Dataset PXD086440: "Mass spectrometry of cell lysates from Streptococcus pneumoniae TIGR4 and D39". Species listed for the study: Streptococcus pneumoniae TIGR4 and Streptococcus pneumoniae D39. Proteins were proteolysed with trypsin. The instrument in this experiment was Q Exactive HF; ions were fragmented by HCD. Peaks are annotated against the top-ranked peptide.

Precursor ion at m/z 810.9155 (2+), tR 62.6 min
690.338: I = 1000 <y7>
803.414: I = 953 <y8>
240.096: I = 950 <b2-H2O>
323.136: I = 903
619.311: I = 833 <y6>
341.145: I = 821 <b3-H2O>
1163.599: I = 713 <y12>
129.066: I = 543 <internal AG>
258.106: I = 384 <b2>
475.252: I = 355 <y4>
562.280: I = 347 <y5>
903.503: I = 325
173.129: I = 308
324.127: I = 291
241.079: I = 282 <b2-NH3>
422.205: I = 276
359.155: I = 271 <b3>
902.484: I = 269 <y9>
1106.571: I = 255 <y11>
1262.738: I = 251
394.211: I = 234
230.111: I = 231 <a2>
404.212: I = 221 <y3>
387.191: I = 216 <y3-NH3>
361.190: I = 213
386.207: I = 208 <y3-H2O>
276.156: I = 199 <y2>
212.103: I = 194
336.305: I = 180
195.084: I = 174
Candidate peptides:
#1 EQTVGGFVLAGSAQEK | 99%
Modified residues: none; Monoisotopic mass: 1619.8155 Da; Mass error: +0.6 ppm; Backbone bonds with an ion: 12 of 15; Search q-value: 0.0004; Protein: Co-chaperonin GroES (groES, Q04IQ2); Location: 17-32; Neutral mass: 1619.816 Da